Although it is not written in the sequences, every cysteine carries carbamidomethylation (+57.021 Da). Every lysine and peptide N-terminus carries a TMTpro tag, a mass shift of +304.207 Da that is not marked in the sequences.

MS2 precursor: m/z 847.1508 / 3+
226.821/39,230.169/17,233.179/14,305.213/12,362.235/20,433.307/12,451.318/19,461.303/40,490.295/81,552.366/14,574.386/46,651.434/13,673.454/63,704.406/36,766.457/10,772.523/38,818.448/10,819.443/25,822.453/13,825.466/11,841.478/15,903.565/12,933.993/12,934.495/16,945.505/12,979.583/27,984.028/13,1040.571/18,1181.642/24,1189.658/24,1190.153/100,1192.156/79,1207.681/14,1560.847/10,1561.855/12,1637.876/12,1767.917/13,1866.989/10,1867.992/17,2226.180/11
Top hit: GVLVVMNDTVLDGRDVTK (99%)
Formula: C98[13C]14H193N25[15N]4O34S; Theoretical neutral mass: 2538.4337 Da; Backbone bonds with an ion: 13 of 17; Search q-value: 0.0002; Neutral mass: 2538.431 Da; Stretches of unproven order: N7-D8, T9-V10, L11-D12, G13-R14
Peak annotations: y6^2 at 490.30; b4 at 673.45; b3 at 574.39; b2 at 461.30; b5 at 772.52; y10^2 at 704.41; y6 at 979.58; b1 at 362.24; y1 at 451.32; y14 isotope at 1867.99; y14^2 isotope at 934.50; prec-NH3^3 at 841.48; y2 at 552.37; y8 at 1207.68; y3 at 651.43; y13 at 1767.92; b6 at 903.57; tag ion at 305.21; b12 isotope at 1561.86; a2 at 433.31; y14^2 at 933.99; y14 at 1866.99; b12 at 1560.85; y4 at 766.46

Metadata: Peptides were produced with trypsin as the protease. These spectra were measured on Orbitrap Fusion Lumos.